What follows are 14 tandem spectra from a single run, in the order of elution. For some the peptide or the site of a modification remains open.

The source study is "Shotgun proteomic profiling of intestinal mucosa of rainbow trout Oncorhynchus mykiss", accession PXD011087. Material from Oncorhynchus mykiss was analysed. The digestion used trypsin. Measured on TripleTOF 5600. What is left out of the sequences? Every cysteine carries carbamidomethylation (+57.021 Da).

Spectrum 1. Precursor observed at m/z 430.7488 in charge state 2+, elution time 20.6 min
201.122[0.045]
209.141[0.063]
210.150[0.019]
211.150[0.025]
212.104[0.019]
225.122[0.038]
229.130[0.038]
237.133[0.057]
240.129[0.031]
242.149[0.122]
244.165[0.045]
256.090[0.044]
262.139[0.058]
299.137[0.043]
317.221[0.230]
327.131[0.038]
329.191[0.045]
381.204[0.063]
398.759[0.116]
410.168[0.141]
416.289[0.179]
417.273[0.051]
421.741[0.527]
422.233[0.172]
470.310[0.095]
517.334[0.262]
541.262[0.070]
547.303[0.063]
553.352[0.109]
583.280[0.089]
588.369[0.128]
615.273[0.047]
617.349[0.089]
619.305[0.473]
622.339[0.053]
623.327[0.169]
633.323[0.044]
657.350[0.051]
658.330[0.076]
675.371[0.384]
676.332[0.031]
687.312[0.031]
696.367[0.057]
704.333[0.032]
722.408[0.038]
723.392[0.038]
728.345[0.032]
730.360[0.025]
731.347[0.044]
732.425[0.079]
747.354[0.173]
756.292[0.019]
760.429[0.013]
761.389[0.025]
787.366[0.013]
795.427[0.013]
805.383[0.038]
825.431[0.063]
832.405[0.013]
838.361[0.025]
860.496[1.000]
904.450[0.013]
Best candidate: QGSATVGLK [0.80]
Peak identities: 317.221 y3; 416.289 y4; 517.334 y5; 588.369 y6; 732.425 y8; 256.090 b3-NH3; 327.131 b4-NH3; 583.280 b7-H2O; 696.367 b8-H2O; 421.741 precursor-H2O²⁺; 422.233 precursor-NH3²⁺

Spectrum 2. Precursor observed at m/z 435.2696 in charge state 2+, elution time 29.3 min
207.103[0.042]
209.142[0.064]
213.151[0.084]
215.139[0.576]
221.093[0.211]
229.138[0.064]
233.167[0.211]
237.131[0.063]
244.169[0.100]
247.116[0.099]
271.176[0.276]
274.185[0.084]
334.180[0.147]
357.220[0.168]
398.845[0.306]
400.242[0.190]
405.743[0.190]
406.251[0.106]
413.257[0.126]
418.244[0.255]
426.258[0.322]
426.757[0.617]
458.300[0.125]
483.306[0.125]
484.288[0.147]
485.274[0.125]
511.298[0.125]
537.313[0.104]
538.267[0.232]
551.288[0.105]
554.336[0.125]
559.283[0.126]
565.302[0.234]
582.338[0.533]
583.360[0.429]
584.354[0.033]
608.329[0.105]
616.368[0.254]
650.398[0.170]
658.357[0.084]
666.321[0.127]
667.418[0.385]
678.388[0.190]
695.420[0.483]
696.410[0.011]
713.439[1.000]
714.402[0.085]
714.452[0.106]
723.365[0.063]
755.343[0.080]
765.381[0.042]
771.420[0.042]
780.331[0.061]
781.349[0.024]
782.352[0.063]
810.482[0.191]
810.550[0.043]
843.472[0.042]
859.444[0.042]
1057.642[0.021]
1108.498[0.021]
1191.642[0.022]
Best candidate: RPGTVALR [0.90]
Calculated monoisotopic mass: 868.5243 Da; Bonds covered: 6 of 7
Peak identities: 458.300 y4; 616.368 y6; 713.439 y7; 357.220 y7²⁺; 511.298 b5; 582.338 b6; 695.420 b7; 271.176 y2-NH3; 696.410 y7-NH3; 237.131 b2-NH3; 565.302 b6-NH3; 678.388 b7-NH3; 483.306 a5; 426.258 precursor-H2O²⁺; 426.757 precursor-NH3²⁺

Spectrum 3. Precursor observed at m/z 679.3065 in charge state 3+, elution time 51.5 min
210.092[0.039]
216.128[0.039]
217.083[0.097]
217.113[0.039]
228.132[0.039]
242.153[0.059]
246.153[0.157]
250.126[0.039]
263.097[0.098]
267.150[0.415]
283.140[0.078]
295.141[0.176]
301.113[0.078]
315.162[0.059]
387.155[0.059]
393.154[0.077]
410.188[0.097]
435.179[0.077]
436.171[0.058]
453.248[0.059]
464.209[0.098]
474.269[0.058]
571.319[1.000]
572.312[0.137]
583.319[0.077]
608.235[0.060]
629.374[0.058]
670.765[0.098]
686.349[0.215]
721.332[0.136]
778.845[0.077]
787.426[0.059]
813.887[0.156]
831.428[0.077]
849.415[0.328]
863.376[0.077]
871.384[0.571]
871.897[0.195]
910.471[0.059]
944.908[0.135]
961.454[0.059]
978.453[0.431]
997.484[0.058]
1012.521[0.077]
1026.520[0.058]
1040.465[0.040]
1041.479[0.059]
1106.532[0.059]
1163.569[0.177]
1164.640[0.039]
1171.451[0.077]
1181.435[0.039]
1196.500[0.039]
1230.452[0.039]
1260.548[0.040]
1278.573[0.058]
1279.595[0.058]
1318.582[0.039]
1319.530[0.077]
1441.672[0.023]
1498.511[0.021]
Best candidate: FFDANYDGKEYDPVEAR [0.99]
Calculated monoisotopic mass: 2034.8959 Da; Bonds covered: 13 of 16
Peak identities: 246.153 y2; 474.269 y4; 571.319 y5; 686.349 y6; 849.415 y7; 978.453 y8; 1106.532 y9; 1163.569 y10; 1278.573 y11; 1441.672 y12; 721.332 y12²⁺; 813.887 y14²⁺; 871.384 y15²⁺; 944.908 y16²⁺; 295.141 b2; 1040.465 b9-H2O; 267.150 a2; 301.113 int DAN

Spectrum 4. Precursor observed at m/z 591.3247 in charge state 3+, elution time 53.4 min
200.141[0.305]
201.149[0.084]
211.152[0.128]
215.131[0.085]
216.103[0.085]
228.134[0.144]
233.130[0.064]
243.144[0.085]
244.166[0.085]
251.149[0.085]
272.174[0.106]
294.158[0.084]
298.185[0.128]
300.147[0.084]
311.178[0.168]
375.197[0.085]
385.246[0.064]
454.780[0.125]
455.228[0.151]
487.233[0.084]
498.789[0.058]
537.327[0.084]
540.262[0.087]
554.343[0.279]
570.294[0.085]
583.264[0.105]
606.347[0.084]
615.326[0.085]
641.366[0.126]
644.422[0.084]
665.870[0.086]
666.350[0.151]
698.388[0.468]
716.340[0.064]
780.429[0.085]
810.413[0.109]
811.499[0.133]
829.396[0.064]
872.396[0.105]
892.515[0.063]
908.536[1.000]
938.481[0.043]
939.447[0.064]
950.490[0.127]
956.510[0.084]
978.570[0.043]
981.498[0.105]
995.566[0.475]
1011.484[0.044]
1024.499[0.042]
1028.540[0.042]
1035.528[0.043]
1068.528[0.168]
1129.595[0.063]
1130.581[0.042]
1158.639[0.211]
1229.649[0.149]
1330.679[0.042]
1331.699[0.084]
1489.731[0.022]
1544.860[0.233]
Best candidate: NITLTAYSPLGSPGRPK [0.99]
Calculated monoisotopic mass: 1770.9628 Da; Bonds covered: 10 of 16
Peak identities: 244.166 y2; 554.343 y5; 641.366 y6; 698.388 y7; 908.536 y9; 995.566 y10; 1158.639 y11; 1229.649 y12; 615.326 y12²⁺; 665.870 y13²⁺; 1544.860 y15; 228.134 b2; 200.141 a2

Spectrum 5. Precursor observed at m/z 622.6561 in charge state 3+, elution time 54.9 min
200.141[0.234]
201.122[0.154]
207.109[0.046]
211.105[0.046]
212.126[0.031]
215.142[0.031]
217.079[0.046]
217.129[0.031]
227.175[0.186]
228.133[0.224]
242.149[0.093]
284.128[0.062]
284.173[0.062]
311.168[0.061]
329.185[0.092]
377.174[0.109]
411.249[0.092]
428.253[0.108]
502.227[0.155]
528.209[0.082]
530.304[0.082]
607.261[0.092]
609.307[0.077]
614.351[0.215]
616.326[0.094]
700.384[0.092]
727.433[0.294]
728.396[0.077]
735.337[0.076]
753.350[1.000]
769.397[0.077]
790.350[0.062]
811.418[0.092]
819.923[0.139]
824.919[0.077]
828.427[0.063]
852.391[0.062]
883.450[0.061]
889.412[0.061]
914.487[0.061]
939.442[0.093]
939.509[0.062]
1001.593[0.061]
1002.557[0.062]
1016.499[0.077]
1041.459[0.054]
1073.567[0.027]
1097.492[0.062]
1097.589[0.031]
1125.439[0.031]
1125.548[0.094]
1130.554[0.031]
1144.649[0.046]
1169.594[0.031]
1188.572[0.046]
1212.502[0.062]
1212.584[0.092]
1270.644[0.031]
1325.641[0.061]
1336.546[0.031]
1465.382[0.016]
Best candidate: NITVILSDASVPGEGEHK [0.90]
Calculated monoisotopic mass: 1864.9531 Da; Bonds covered: 8 of 17
Peak identities: 284.173 y2; 207.109 y3²⁺; 753.350 y7; 377.174 y7²⁺; 939.442 y9; 1325.641 y13; 769.397 y15²⁺; 819.923 y16²⁺; 228.133 b2; 329.185 b3; 428.253 b4; 735.337 y7-H2O; 811.418 y16-NH3²⁺; 211.105 b2-NH3; 311.168 b3-H2O; 200.141 a2; 201.122 int TV; 227.175 int IL

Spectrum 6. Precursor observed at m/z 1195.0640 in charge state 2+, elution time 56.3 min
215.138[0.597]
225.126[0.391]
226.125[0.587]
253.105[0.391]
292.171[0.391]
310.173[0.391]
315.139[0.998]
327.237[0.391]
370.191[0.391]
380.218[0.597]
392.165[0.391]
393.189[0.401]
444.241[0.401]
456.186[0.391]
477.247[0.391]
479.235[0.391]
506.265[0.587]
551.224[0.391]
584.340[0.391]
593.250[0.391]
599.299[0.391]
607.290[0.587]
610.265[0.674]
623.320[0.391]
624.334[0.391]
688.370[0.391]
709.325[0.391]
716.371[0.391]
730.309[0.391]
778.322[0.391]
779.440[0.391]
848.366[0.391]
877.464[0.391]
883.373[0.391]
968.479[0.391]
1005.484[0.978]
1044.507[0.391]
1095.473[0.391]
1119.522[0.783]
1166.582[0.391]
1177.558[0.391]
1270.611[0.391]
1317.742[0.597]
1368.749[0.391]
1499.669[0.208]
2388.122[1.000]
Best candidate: GAWVHPEIDNPEYAADSNIYK [0.90]
Calculated monoisotopic mass: 2388.1022 Da; Bonds covered: 7 of 20
Peak identities: 310.173 y2; 624.334 y5; 1044.507 y9; 1270.611 y11; 1499.669 y13; 315.139 b3; 1005.484 b9; 1119.522 b10; 477.247 int HPEI

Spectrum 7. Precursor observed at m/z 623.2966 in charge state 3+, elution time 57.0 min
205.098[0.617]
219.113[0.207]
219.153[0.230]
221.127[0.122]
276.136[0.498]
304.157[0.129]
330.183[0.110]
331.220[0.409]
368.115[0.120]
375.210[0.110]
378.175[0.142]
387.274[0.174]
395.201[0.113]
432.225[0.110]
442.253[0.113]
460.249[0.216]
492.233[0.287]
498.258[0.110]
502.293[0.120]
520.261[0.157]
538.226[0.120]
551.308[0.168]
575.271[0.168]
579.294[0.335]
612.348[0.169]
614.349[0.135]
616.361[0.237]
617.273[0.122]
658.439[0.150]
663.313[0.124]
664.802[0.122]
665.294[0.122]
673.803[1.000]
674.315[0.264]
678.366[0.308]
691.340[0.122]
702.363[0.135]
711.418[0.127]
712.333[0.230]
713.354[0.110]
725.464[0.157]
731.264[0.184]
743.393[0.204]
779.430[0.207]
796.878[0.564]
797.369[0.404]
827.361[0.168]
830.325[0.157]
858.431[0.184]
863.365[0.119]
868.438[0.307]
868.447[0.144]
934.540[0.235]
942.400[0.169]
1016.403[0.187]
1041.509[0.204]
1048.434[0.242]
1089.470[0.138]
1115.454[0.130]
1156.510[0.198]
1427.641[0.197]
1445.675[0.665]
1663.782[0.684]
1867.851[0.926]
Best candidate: unknown

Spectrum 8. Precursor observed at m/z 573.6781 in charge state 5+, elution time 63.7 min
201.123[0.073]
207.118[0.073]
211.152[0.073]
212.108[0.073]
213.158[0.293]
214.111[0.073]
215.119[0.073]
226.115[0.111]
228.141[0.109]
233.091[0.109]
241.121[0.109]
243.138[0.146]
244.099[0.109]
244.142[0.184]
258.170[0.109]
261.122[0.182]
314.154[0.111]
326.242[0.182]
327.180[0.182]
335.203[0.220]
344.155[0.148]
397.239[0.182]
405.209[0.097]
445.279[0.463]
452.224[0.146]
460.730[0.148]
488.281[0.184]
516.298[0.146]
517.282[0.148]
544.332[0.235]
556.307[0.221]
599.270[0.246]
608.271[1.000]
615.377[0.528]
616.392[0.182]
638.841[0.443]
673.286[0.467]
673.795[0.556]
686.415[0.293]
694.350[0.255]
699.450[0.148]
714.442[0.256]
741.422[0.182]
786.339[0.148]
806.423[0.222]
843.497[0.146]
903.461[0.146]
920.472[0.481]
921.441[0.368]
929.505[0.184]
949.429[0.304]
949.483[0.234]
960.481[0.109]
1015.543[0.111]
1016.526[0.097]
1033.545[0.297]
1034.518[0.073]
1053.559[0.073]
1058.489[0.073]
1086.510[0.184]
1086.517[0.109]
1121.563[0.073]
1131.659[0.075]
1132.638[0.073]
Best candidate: TREGNDLYHEMIESGVINLKDDTSK [0.90]
Calculated monoisotopic mass: 2863.3658 Da; Bonds covered: 11 of 24
Peak identities: 806.423 y7; 920.472 y8; 460.730 y8²⁺; 1033.545 y9; 517.282 y9²⁺; 1132.638 y10; 638.841 y12²⁺; 673.286 b6; 949.429 b8; 1086.510 b9; 608.271 b10²⁺; 673.795 b11²⁺; 1086.517 b19²⁺; 452.224 y8-NH3²⁺; 1015.543 y9-H2O; 1016.526 y9-NH3; 694.350 y13-H2O²⁺; 949.483 y17-H2O²⁺; 599.270 b10-H2O²⁺; 786.339 b13-NH3²⁺; 921.441 a8; 213.158 int VI

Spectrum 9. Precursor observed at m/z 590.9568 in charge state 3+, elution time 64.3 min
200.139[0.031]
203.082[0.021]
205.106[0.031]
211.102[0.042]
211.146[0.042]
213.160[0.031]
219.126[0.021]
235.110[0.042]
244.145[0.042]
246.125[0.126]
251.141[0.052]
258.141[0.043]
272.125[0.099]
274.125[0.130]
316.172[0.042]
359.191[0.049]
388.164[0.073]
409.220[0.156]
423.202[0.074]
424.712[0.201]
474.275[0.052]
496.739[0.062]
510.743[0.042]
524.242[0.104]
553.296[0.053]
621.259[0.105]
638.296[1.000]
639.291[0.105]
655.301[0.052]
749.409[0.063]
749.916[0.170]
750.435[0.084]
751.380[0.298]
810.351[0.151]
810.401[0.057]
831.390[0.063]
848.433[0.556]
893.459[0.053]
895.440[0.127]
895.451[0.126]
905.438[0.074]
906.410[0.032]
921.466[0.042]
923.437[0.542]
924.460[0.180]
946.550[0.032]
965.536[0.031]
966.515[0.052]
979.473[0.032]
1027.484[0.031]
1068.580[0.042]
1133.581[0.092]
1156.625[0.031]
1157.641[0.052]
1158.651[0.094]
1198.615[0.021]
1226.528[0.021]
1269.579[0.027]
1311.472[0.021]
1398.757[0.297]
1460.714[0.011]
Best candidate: SWNIHDGLPINDFSR [0.99]
Calculated monoisotopic mass: 1769.8485 Da; Bonds covered: 8 of 14
Peak identities: 409.220 y3; 524.242 y4; 751.380 y6; 848.433 y7; 424.712 y7²⁺; 388.164 b3; 638.296 b5; 810.351 b7; 923.437 b8; 510.743 b9²⁺; 1133.581 b10; 244.145 y2-H2O; 621.259 y5-NH3; 831.390 y7-NH3; 905.438 b8-H2O; 906.410 b8-NH3; 246.125 a2; 895.440 a8; 211.146 int LP; 423.202 int IHDG

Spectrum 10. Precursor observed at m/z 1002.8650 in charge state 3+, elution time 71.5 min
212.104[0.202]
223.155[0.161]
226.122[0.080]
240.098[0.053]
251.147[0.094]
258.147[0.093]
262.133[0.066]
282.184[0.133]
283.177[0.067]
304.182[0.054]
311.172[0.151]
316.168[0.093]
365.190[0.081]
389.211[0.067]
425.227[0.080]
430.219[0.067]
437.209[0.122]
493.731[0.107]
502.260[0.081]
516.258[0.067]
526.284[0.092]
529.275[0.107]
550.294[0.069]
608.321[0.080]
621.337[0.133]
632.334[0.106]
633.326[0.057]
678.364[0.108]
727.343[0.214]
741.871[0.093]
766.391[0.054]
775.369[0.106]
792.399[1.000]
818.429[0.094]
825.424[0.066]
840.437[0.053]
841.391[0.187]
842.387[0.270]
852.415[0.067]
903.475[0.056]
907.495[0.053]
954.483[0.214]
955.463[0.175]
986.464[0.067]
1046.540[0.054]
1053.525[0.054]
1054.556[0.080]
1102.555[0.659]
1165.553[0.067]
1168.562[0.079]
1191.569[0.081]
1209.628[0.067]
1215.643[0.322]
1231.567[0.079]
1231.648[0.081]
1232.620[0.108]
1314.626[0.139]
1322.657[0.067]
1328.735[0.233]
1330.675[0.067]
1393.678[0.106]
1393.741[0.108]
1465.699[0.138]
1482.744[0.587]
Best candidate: HIADLAGNPNVILPVPAFNVINGGSHAGNK [0.99]
Calculated monoisotopic mass: 3005.5835 Da; Bonds covered: 17 of 29
Peak identities: 389.211 y4; 526.284 y5; 727.343 y8; 841.391 y9; 954.483 y10; 1053.525 y11; 1482.744 y15; 741.871 y15²⁺; 251.147 b2; 437.209 b4; 550.294 b5; 621.337 b6; 311.172 b6²⁺; 678.364 b7; 792.399 b8; 502.260 b10²⁺; 1102.555 b11; 1215.643 b12; 608.321 b12²⁺; 1328.735 b13; 1465.699 y15-NH3; 304.182 b3-H2O; 775.369 b8-NH3; 986.464 b10-NH3; 493.731 b10-NH3²⁺; 223.155 a2; 212.104 int NP; 529.275 int PAFNV

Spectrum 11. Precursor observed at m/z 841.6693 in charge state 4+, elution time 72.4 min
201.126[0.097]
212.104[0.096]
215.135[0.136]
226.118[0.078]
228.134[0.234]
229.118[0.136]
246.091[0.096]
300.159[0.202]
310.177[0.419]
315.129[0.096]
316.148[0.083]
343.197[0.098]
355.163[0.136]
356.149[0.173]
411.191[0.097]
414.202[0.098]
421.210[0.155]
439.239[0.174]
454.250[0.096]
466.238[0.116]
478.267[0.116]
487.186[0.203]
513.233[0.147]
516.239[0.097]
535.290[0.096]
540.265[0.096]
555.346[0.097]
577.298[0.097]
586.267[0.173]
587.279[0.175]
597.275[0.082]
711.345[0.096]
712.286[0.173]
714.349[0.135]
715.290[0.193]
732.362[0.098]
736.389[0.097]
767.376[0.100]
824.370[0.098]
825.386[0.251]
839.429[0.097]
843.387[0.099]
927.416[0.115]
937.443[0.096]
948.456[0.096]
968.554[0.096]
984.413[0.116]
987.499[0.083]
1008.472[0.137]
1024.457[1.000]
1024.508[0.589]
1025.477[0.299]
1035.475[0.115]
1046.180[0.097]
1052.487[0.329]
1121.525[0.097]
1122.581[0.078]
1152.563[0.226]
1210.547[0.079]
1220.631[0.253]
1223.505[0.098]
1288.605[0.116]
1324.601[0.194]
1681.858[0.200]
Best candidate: NIIHGSDSLDSANKEIALWFKPEEMVEYK [0.90]
Calculated monoisotopic mass: 3362.6493 Da; Bonds covered: 12 of 28
Peak identities: 310.177 y2; 927.416 y7; 1024.457 y8; 1152.563 y9; 1008.472 y26³⁺; 1046.180 y27³⁺; 228.134 b2; 478.267 b4; 535.290 b5; 824.370 b8; 1052.487 b10; 1210.547 b12; 1324.601 b13; 421.210 y3-H2O; 1035.475 b10-NH3; 1121.525 b11-H2O; 597.275 b12-NH3²⁺; 1024.508 b19-NH3²⁺; 316.148 int DSL; 715.290 int PEEMVE

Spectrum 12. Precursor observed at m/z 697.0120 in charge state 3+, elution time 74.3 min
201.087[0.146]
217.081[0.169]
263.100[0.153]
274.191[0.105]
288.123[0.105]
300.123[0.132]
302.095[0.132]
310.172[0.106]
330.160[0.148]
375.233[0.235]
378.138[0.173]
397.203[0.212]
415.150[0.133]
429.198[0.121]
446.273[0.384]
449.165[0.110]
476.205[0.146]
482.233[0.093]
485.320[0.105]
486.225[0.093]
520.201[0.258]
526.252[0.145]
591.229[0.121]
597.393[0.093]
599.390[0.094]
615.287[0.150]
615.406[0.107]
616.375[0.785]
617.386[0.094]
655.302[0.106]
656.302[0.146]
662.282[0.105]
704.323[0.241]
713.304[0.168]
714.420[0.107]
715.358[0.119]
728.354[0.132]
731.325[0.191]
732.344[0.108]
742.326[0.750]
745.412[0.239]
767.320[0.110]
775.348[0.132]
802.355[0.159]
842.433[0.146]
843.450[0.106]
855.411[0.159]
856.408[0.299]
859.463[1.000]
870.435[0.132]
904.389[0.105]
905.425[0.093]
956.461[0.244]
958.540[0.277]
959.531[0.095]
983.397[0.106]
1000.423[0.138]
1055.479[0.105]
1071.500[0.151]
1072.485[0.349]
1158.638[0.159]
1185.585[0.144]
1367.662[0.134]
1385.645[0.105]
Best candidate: DTTGENIAESLVNEGLATVR [0.90]
Calculated monoisotopic mass: 2088.0335 Da; Bonds covered: 11 of 19
Peak identities: 274.191 y2; 375.233 y3; 446.273 y4; 616.375 y6; 745.412 y7; 859.463 y8; 958.540 y9; 1158.638 y11; 217.081 b2; 731.325 b7; 802.355 b8; 842.433 y8-NH3; 300.123 b3-H2O; 713.304 b7-H2O; 1000.423 b10-H2O

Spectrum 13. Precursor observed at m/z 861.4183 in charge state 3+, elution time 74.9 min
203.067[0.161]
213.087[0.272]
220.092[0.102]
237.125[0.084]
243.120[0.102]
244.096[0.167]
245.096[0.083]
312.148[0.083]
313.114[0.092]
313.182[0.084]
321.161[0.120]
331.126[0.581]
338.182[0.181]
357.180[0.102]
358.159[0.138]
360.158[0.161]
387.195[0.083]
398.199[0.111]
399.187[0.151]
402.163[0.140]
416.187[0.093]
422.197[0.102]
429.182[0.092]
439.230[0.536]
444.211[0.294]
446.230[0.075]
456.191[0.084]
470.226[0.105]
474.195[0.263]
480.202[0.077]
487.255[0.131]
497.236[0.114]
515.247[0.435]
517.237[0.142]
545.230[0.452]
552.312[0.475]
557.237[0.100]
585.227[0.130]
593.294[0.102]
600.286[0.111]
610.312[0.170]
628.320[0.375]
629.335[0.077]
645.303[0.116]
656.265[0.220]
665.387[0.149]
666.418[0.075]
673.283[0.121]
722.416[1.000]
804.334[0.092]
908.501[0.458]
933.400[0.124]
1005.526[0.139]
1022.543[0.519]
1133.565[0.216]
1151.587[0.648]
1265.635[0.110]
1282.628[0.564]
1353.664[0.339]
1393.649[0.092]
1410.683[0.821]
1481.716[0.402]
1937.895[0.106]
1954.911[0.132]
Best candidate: SDQIALPDFNAGAMENWGLITYR [0.99]
Calculated monoisotopic mass: 2581.2271 Da; Bonds covered: 16 of 22
Peak identities: 338.182 y2; 439.230 y3; 552.312 y4; 722.416 y6; 908.501 y7; 1022.543 y8; 1151.587 y9; 1282.628 y10; 1353.664 y11; 1410.683 y12; 1481.716 y13; 1954.911 y17; 203.067 b2; 331.126 b3; 444.211 b4; 515.247 b5; 321.161 y2-NH3; 422.197 y3-NH3; 1005.526 y8-NH3; 1133.565 y9-H2O; 1393.649 y12-NH3; 1937.895 y17-NH3; 313.114 b3-H2O; 497.236 b5-H2O; 610.312 b6-H2O; 487.255 a5; 213.087 int PD; 357.180 int DQI; 360.158 int PDF; 474.195 int PDFN

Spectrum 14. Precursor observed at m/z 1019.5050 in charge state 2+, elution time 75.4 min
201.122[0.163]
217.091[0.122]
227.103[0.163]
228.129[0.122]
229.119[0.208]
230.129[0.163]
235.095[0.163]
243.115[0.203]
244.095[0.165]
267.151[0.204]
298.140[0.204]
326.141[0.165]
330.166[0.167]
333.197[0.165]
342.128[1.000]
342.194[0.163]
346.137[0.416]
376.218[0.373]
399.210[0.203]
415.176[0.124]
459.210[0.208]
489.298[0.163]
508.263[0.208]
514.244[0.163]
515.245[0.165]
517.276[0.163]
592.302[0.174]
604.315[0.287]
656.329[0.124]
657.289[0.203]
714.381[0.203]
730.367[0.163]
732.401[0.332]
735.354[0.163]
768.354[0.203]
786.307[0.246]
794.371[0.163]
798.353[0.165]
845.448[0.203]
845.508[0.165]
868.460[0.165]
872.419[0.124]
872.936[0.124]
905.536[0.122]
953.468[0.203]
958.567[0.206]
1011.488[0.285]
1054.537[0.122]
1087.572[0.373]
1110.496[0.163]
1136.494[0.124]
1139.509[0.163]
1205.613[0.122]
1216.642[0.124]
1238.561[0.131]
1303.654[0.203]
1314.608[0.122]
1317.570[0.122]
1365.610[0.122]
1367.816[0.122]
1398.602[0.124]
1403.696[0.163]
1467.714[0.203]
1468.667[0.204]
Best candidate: FFPEDVSEELIQDITQK [0.90]
Calculated monoisotopic mass: 2036.9943 Da; Bonds covered: 7 of 16
Peak identities: 376.218 y3; 489.298 y4; 732.401 y6; 958.567 y8; 1216.642 y10; 1303.654 y11; 872.419 y15²⁺; 714.381 y6-H2O; 267.151 a2